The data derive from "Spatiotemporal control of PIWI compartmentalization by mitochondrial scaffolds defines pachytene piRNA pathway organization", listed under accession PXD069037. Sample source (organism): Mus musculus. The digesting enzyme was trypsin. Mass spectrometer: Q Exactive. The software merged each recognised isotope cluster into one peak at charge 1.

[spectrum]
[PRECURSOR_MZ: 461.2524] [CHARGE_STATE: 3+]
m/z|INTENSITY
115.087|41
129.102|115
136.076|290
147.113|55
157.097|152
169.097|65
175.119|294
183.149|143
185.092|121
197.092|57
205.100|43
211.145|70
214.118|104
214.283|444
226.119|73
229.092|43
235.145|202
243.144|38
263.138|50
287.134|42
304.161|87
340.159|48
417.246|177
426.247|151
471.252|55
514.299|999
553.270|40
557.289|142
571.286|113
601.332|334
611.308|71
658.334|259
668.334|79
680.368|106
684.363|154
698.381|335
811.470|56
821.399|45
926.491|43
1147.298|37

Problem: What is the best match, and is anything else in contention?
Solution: VNNKDLPSPIER (prob. 0.99)

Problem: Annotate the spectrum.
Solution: 514.299: y4, 698.381: y6, 601.332: y5, 175.119: y1, 417.246: y3, 684.363: b6, 157.097: internal PS-CO, 183.149: internal LP-CO, 185.092: internal PS, 571.286: b5, 680.368: y6-H2O, 214.118: b2, 304.161: y2, 211.145: internal LP, 197.092: b2-NH3, 811.470: y7, 229.092: internal NN, 926.491: y8, 287.134: y2-NH3, 553.270: b5-H2O, 243.144: internal NK

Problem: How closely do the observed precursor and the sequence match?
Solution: From the calculated m/z, 461.2527, an error of -0.5 ppm follows.

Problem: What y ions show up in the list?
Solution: y1, y2, y3, y4, y5, y6, y7 and y8.

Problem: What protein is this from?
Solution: Immunoglobulin heavy constant gamma 2B (Ighg2b, P01867), residues 211 to 222; it is shared, with other genes numbering 3.